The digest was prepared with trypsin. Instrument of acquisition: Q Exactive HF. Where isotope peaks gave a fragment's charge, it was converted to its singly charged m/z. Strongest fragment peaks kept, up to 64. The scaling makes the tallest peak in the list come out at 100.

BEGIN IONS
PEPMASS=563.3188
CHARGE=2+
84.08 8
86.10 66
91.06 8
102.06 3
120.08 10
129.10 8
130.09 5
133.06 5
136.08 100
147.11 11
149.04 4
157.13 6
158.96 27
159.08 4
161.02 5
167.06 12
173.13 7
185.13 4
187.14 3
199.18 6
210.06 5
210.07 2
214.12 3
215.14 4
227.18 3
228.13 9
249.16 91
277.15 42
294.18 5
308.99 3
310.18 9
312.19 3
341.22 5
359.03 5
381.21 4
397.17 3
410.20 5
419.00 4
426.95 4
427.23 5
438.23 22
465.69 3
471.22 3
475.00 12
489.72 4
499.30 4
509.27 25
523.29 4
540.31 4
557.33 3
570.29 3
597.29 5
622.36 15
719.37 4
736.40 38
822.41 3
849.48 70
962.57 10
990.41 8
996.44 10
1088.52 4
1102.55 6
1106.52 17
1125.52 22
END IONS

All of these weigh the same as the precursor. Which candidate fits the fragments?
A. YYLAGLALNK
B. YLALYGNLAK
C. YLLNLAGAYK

C. The b and y ions that match come to 2 for A, 4 for B and 10 for C.

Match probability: 99%
Annotation: imm. K-NH3 (84.08) | imm. L/I (86.10) | y1-H2O (129.10) | y1-NH3 (130.09) | imm. Y (136.08) | y1 (147.11) | LA-CO internal (157.13) | LA internal (185.13) | LL-CO internal (199.18) | LL internal (227.18) | LN internal (228.13) | a2 (249.16) | b2 (277.15) | y2 (310.18) | LLN internal (341.22) | y3 (381.21) | y4 (438.23) | y5 (509.27) | y6 (622.36) | y7-NH3 (719.37) | y7 (736.40) | y8 (849.48) | y9 (962.57)